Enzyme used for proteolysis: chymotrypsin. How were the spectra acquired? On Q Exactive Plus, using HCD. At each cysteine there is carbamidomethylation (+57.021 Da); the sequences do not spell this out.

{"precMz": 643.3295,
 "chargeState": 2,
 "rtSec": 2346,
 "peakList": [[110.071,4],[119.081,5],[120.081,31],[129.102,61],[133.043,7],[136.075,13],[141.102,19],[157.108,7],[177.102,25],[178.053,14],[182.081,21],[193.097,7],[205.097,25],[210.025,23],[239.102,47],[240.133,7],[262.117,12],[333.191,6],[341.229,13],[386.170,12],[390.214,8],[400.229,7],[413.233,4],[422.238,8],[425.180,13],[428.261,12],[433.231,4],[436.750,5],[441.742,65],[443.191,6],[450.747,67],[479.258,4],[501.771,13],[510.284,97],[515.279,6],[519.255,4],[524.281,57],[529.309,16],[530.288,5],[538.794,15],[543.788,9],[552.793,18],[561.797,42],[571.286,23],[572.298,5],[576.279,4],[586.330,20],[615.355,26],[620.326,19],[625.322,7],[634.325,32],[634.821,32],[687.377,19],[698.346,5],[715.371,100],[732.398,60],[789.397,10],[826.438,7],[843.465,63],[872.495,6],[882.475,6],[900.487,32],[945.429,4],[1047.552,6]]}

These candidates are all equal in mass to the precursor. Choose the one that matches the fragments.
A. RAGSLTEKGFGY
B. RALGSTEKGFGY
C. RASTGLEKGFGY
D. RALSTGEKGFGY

The answer is D, RALSTGEKGFGY. Matched b and y ions stand at 14 for A, 16 for B, 14 for C and 18 for D.

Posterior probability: 99%
Annotation: y1 at 182.081 | y2 at 239.102 | y3 at 386.170 | y4 at 443.191 | y5 at 571.286 | y9 at 945.429 | b3 at 341.229 | b4 at 428.261 | b5 at 529.309 | b6 at 586.330 | b7 at 715.371 | b8 at 843.465 | b8++ at 422.238 | b9 at 900.487 | b9++ at 450.747 | b10 at 1047.552 | b10++ at 524.281 | b11++ at 552.793 | y4-H2O at 425.180 | b7-NH3 at 698.346 | b8-NH3 at 826.438 | b8-H2O++ at 413.233 | b9-H2O at 882.475 | b9-H2O++ at 441.742 | b10-H2O++ at 515.279 | b11-H2O++ at 543.788 | a7 at 687.377 | a9 at 872.495 | p-H2O++ at 634.325 | p-NH3++ at 634.821 | internal GF-CO at 177.102 | internal GF at 205.097 | internal GFG at 262.117 | internal KGF at 333.191 | internal KGFG at 390.214 | imm. F at 120.081 | imm. Y at 136.075